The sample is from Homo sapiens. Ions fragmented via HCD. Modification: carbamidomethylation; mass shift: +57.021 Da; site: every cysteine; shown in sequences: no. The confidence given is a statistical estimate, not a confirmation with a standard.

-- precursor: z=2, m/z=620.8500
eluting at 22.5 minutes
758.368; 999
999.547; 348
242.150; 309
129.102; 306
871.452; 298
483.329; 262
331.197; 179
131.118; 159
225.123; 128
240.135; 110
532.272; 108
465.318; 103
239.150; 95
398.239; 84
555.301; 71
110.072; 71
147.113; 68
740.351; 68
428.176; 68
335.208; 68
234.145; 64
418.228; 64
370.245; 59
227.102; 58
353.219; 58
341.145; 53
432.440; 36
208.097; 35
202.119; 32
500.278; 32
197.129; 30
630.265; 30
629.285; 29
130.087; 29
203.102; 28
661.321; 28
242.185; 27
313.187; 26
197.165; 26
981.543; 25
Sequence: IQKLPENSPSK
Est. probability: 0.99
Modified residues: none
Elemental formula: C54H93N15O18
From protein: ERO1-like protein beta (ERO1B, Q86YB8)
Residues: 420-430
Precursor neutral mass: 1239.685 Da
Explained peaks:
y1 +K	147.11
y2 +S	234.15
y3 +P	331.20
y4 +S	418.23
y5 +N	532.27
y6 +E	661.32
y7 +P	758.37
y8 +L	871.45
y9 +K	999.55
y9²⁺	500.28
b2 +IQ	242.15
b3 +K	370.25
b4 +L	483.33
y1-H2O	129.10
y1-NH3	130.09
y3-H2O	313.19
y7-H2O	740.35
y9-H2O	981.54
y10-H2O²⁺	555.30
b2-NH3	225.12
b3-NH3	353.22
b4-H2O	465.32
int. PE	227.10
int. KL	242.19
int. PEN	341.15
int. PENS	428.18